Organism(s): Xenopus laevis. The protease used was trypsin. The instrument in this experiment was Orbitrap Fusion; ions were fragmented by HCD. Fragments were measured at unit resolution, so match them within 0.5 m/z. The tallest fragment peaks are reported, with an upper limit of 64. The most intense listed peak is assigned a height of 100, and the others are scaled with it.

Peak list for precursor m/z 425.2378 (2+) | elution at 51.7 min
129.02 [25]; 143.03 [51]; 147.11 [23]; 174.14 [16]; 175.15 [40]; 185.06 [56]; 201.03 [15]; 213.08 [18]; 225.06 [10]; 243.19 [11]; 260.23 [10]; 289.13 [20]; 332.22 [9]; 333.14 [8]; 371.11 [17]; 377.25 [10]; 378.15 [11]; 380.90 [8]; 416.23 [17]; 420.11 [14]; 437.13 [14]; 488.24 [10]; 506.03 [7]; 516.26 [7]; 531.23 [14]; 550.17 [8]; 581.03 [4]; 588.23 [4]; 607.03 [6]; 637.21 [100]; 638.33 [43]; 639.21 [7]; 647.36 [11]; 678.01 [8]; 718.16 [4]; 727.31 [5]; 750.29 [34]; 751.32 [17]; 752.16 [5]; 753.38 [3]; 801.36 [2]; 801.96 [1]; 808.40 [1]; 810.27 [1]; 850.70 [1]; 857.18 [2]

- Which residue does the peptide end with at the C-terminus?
  Arginine, symbol R.

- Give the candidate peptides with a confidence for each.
  VLSLMMR
Est. probability: 98%

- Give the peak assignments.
  y_1 = 175.15 | y_3 = 437.13 | y_4 = 550.17 | y_5 = 637.21 | y_6 = 750.29 | b_2 = 213.08 | y_2-NH3 = 289.13 | y_3-NH3 = 420.11 | a_2 = 185.06 | a_5 = 516.26 | parent-H2O^2 = 416.23 | y_5+i = 638.33 | y_6+i = 751.32

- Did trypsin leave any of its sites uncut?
  Count: 0.

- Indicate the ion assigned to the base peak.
  m/z 637.21 is assigned as y_5, that is, the last 5 residues (SLMMR), charge 1+.

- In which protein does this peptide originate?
  DNA replication licensing factor mcm5-A (mcm5-a, P55862), residues 712 to 718.